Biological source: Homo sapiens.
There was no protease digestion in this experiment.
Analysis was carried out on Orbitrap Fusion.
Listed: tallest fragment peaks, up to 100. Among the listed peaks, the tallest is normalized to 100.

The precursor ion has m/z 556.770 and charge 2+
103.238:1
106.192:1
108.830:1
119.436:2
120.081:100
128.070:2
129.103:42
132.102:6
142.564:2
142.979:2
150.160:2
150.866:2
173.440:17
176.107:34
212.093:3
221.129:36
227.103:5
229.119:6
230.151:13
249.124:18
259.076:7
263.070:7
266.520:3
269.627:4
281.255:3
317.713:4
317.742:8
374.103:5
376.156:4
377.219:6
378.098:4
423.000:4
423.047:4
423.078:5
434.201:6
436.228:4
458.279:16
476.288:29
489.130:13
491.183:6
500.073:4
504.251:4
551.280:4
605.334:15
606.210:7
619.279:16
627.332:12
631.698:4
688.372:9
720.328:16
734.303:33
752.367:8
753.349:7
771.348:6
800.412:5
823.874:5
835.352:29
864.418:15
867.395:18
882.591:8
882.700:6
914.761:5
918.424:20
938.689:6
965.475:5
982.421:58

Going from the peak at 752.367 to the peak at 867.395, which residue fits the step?
The match is aspartate (D): gap 115.028, residue mass 115.027.

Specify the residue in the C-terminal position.
L/I = leucine or isoleucine.

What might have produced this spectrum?
FTKVEM(+15.99)DNL (confidence 99%)

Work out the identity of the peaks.
Imm-F 120.081, y1 132.102, a2 221.129, y2-17 229.119, b2 249.124, int VEM(+15.99) 376.156, b3 377.219, b7^2 434.201, b4-18 458.279, b4 476.288, y4-17 491.183, int KVEM(+15.99) 504.251, b5 605.334, b6-64 688.372, b6 752.367, y7-64 800.412, y7 864.418, b7 867.395

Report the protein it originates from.
Remodeling and spacing factor 1 (RSF1, Q96T23), residues 675 to 683.

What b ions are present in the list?
b2, b3, b4, b5, b6 and b7.

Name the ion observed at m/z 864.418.
At m/z 864.418 the ion is y7, which denotes the last 7 residues (KVEMDNL), charge 1+.

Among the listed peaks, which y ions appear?
y1 and y7.